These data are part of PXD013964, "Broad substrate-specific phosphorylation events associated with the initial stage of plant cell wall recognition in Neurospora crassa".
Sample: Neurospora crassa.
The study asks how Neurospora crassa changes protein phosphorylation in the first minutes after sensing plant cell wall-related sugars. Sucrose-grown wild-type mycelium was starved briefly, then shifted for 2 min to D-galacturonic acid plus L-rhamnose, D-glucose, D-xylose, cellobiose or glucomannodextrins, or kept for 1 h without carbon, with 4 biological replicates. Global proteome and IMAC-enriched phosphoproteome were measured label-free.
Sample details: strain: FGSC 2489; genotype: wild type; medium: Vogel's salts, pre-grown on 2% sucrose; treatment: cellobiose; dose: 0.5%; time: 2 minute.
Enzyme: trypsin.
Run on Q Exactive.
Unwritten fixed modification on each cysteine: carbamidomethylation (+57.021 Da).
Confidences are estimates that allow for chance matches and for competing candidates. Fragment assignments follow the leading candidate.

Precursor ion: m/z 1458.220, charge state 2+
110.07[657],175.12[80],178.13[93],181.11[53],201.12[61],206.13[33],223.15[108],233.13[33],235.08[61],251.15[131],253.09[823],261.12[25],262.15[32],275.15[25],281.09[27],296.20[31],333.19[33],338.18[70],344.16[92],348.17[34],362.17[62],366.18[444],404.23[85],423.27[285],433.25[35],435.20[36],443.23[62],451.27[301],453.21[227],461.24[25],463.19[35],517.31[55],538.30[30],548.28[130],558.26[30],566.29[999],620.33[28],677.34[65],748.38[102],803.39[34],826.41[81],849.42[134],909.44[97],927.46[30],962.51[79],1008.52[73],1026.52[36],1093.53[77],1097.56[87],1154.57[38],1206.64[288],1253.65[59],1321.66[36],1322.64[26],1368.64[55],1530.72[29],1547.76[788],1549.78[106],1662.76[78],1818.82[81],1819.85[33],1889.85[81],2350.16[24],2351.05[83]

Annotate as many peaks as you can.
ion	m/z
y1 +R	175.12
y2 +S	262.15
y3 +A	333.19
y4 +A	404.23
y5 +L	517.31
y6 +C	677.34
y7 +A	748.38
y8 +T	849.42
y9 +L	962.51
y11 +LM	1206.64
y12 +D	1321.66
y14 +PE	1547.76
y22	2350.16
b2 +LS	201.12
b4 +LH	451.27
b5 +D	566.29
b7 +PY	826.41
b8 +T	927.46
b9 +V	1026.52
b10 +A	1097.56
b11 +G	1154.57
b12 +V	1253.65
y14-NH3	1530.72
b3-H2O	296.20
b4-H2O	433.25
b5-H2O	548.28
b8-H2O	909.44
b9-H2O	1008.52
a4	423.27
a5	538.30
int(LH-CO)	223.15
int(PY-CO)	233.13
int(LH)	251.15
int(HD)	253.09
int(PY)	261.12
int(SLH)	338.18
int(PYT-H2O)	344.16
int(PYT)	362.17
int(LHD)	366.18
int(SLHD)	453.21
int(PYTV)	461.24
immonium H	110.07

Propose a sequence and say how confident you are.
LSLHDPYTVAGVDPEDLMLTACLAASR
Est. probability: 99%
Alternative assignments: none in contention

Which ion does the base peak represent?
It is b5 at m/z 566.29: the first 5 residues (LSLHD), charge 1+.